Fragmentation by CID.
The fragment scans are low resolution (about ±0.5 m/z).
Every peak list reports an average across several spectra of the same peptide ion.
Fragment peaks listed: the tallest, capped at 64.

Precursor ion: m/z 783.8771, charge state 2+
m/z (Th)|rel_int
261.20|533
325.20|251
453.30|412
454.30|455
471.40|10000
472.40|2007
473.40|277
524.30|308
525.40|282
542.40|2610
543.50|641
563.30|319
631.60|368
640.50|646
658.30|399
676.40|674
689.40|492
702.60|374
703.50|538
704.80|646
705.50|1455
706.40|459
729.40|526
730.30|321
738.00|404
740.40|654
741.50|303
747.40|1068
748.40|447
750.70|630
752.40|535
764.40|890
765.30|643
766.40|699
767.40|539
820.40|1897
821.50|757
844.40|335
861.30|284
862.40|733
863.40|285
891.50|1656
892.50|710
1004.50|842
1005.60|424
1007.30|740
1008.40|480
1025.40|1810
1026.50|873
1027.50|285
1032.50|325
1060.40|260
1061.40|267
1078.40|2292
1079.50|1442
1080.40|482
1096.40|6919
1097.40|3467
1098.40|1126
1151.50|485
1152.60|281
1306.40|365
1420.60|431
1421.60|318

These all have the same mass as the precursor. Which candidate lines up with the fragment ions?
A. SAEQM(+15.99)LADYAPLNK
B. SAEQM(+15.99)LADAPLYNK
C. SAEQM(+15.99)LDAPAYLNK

A, sequence SAEQM(+15.99)LADYAPLNK. Count of matched b and y ions: 19 for A, 15 for B and 13 for C.

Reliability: confident, 99%
Annotation: y2 +NK 261.20 | y4 +PL 471.40 | y5 +A 542.40 | y6 +Y 705.50 | y7 +D 820.40 | y8 +A 891.50 | y9 +L 1004.50 | y10 +M(+15.99) 1151.50 | y11^2+ +Q 640.50 | y13^2+ +AE 740.40 | b5 563.30 | b6 +L 676.40 | b7 +A 747.40 | b8 +D 862.40 | b9 +Y 1025.40 | b10 +A 1096.40 | b13 +PLN 1420.60 | y4-H2O 453.30 | y4-NH3 454.30 | y5-H2O 524.30 | b6-H2O 658.30 | b7-H2O 729.40 | b8-H2O 844.40 | b10-H2O 1078.40 | y4 isotope 472.40 | y5 isotope 543.50 | y6 isotope 706.40 | b7 isotope 748.40 | y7 isotope 821.50 | b8 isotope 863.40 | y8 isotope 892.50 | y9 isotope 1005.60 | b9 isotope 1026.50 | b10 isotope 1097.40 | y10 isotope 1152.60 | b13 isotope 1421.60